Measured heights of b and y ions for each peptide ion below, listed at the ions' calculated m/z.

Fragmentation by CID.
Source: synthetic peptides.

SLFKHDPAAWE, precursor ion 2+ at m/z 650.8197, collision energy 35
201.123 83 b(2)
334.140 416 y(2)
348.192 83 b(3)
405.177 194 y(3)
448.735 333 b(8) 2+
476.287 55 b(4)
477.227 139 y(8) 2+
484.253 111 b(9) 2+
550.762 361 y(9) 2+
573.267 611 y(5)
577.293 999 b(10) 2+
607.304 55 y(10) 2+
613.346 194 b(5)
688.294 55 y(6)
728.373 694 b(6)
825.425 111 b(7)
896.462 139 b(8)
953.448 139 y(8)
967.500 666 b(9)
1100.516 111 y(9)

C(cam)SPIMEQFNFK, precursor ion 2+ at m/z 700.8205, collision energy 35
248.070 100 b(2)
294.181 40 y(2)
342.179 10 y(5) 2+
345.123 20 b(3)
408.224 60 y(3)
458.207 70 b(4)
555.293 100 y(4)
577.289 999 y(9) 2+
589.247 90 b(5)
620.805 40 y(10) 2+
683.351 240 y(5)
718.290 40 b(6)
812.394 250 y(6)
846.348 40 b(7)
943.434 320 y(7)
993.417 40 b(8)
1056.518 50 y(8)
1107.460 30 b(9)
1153.571 719 y(9)
1254.528 30 b(10)

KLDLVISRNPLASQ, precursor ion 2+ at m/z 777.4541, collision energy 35
234.108 20 y(2)
242.186 10 b(2)
305.146 30 y(3)
357.213 100 b(3)
418.230 10 y(4)
470.297 40 b(4)
515.282 230 y(5)
520.317 40 b(9) 2+
542.809 10 y(10) 2+
568.843 70 b(10) 2+
569.366 200 b(5)
625.385 430 b(11) 2+
629.325 80 y(6)
656.865 20 y(12) 2+
660.904 999 b(12) 2+
682.450 180 b(6)
704.420 589 b(13) 2+
713.407 110 y(13) 2+
769.482 110 b(7)
785.426 110 y(7)
872.458 370 y(8)
925.583 180 b(8)
985.543 509 y(9)
1039.626 370 b(9)
1084.611 210 y(10)
1136.679 20 b(10)
1197.695 200 y(11)
1249.763 110 b(11)
1312.722 110 y(12)
1320.800 160 b(12)
1407.832 70 b(13)
1425.806 40 y(13)

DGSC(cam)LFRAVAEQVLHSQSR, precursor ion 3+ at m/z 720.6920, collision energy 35
262.151 39 y(2)
307.654 221 y(5) 2+
364.196 91 y(6) 2+
390.210 91 y(3)
413.730 52 y(7) 2+
418.690 26 b(7) 2+
420.118 13 b(4)
454.208 91 b(8) 2+
477.242 713 y(4)
477.759 130 y(8) 2+
503.742 104 b(9) 2+
533.202 78 b(5)
539.261 143 b(10) 2+
542.281 52 y(9) 2+
577.799 78 y(10) 2+
603.782 208 b(11) 2+
614.300 999 y(5)
627.333 78 y(11) 2+
662.852 91 y(12) 2+
667.812 246 b(12) 2+
680.271 65 b(6)
727.385 636 y(6)
740.903 104 y(13) 2+
773.888 39 b(14) 2+
814.437 221 y(14) 2+
826.453 311 y(7)
836.372 52 b(7)
842.417 285 b(15) 2+
870.979 65 y(15) 2+
885.933 91 b(16) 2+
907.409 130 b(8)
949.963 52 b(17) 2+
950.994 117 y(16) 2+
954.512 130 y(8)
993.479 389 b(18) 2+
994.510 389 y(17) 2+
1006.477 415 b(9)
1023.021 221 y(18) 2+
1077.515 195 b(10)
1083.554 65 y(9)
1154.591 104 y(10)
1206.557 182 b(11)
1334.616 78 b(12)
1433.684 78 b(13)
1546.768 91 b(14)

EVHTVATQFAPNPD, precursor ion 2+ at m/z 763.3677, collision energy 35
231.098 210 y(2)
345.140 30 y(3)
442.193 509 y(4)
513.230 200 y(5)
566.293 60 b(5)
591.301 20 b(11) 2+
637.330 70 b(6)
648.323 120 b(12) 2+
649.312 30 y(12) 2+
660.299 90 y(6)
696.849 120 b(13) 2+
698.846 20 y(13) 2+
738.378 80 b(7)
788.357 60 y(7)
866.437 90 b(8)
889.405 70 y(8)
960.442 50 y(9)
1013.505 270 b(9)
1084.542 999 b(10)
1160.558 10 y(11)
1181.595 30 b(11)
1295.638 480 b(12)
1297.617 20 y(12)

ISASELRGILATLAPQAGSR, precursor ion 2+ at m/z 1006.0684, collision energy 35
390.210 44 y(4)
486.267 22 y(10) 2+
488.235 22 b(5)
518.268 22 y(5)
542.809 22 y(11) 2+
556.327 33 b(11) 2+
599.351 78 y(12) 2+
601.319 44 b(6)
615.321 333 y(6)
627.862 55 y(13) 2+
663.393 33 b(13) 2+
686.358 233 y(7)
698.912 11 b(14) 2+
705.912 44 y(14) 2+
747.438 22 b(15) 2+
757.420 222 b(7)
762.454 999 y(15) 2+
799.442 155 y(8)
811.467 22 b(16) 2+
814.442 44 b(8)
826.976 33 y(16) 2+
870.492 89 y(17) 2+
875.497 55 b(18) 2+
900.490 255 y(9)
906.010 144 y(18) 2+
919.013 55 b(19) 2+
927.526 78 b(9)
949.526 67 y(19) 2+
971.527 333 y(10)
1040.610 100 b(10)
1084.611 322 y(11)
1111.647 89 b(11)
1197.695 89 y(12)
1212.695 89 b(12)
1254.716 555 y(13)
1325.779 189 b(13)
1396.816 522 b(14)
1410.818 11 y(14)
1523.902 11 y(15)
1621.927 44 b(16)
1692.964 22 b(17)
1749.986 11 b(18)
1837.018 55 b(19)